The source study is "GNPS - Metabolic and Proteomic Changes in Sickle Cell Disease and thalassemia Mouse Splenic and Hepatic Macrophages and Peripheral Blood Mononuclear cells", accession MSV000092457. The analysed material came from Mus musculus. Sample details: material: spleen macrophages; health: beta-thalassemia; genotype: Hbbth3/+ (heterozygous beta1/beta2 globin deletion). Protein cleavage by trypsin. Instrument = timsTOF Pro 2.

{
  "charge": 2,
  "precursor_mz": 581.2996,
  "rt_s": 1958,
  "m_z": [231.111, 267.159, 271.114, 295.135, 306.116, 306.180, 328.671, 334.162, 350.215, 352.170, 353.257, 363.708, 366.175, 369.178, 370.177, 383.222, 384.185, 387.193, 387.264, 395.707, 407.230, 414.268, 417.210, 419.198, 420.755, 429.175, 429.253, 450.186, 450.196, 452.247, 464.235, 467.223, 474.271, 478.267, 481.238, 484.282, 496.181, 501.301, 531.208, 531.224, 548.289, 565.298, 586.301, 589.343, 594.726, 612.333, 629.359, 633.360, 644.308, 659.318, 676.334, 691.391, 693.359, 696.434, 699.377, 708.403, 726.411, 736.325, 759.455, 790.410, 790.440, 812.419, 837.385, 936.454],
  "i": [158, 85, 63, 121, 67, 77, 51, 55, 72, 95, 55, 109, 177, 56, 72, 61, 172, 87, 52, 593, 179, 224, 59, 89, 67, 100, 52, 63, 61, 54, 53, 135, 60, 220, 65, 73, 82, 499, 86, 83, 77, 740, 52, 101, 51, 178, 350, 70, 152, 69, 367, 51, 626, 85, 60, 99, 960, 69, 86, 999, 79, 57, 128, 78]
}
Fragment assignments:
790.410: y7
726.411: y7-CH4SO
565.298: y5
693.359: y6
395.707: y7^2
501.301: y5-CH4SO
676.334: y6-NH3
629.359: y6-CH4SO
414.268: y4-CH4SO
478.267: y4
407.230: y3
384.185: int(PQSA)
231.111: a2
644.308: int(PQSAM[+15.9949]L)
363.708: y7-CH4SO^2
387.193: y7-NH3^2
531.224: int(PQSAM[+15.9949])
452.247: y8^2
Assignment: [-17.0265]-QFLPQSAM[+15.9949]LK
Confidence: 0.99
PTMs: cyclisation to pyroglutamate on the N-terminus and oxidation on M8
Share of listed intensity explained: 65%
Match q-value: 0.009
Protein's organism: Mus musculus
Neutral mass: 1160.585 Da